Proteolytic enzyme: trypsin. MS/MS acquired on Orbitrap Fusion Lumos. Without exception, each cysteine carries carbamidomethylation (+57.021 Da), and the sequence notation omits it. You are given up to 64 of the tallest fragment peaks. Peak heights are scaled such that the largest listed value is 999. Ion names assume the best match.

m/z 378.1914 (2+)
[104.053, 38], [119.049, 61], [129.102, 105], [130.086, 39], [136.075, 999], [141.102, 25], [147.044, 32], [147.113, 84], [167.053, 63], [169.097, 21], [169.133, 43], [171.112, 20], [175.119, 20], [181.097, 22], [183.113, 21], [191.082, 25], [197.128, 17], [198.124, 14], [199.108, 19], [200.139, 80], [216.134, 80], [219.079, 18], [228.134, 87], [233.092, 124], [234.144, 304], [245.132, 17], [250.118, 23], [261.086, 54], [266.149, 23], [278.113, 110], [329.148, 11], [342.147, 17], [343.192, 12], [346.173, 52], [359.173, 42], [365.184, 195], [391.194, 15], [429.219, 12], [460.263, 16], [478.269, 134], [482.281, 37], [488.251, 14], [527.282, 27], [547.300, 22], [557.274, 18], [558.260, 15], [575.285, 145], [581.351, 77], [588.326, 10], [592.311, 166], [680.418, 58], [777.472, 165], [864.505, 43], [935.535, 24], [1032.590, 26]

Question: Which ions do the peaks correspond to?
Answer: 147.113 = y1, 234.144 = y2, 171.112 = b2, 228.134 = b3, 359.173 = b4, 129.102 = y1-H2O, 130.086 = y1-NH3, 216.134 = y2-H2O, 200.139 = a3, 104.053 = imm. M, 136.075 = imm. Y

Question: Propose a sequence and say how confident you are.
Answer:
  AVGMYSK	90%